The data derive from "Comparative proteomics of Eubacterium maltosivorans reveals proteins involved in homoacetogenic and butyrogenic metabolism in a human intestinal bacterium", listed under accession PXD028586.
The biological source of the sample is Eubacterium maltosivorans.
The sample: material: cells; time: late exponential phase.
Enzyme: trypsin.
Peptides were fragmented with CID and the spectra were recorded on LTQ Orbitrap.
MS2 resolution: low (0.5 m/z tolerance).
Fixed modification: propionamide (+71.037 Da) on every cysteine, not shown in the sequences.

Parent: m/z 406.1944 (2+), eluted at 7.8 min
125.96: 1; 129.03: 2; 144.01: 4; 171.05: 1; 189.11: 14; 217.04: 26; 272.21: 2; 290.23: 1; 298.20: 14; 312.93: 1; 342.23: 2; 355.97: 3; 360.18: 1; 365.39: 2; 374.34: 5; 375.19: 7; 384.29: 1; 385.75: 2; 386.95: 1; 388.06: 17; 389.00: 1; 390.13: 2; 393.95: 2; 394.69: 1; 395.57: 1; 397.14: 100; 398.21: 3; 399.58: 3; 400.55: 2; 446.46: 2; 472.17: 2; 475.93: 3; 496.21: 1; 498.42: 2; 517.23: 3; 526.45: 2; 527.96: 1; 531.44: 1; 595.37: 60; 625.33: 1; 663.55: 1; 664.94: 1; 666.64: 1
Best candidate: DTPSYTK (confidence 75%); else something else (confidence 25%)
Neutral mass: 810.374 Da
Fragment matches: 397.14 (parent-H2O++) | 595.37 (y5) | 217.04 (b2) | 298.20 (y5++) | 189.11 (a2) | 498.42 (y4)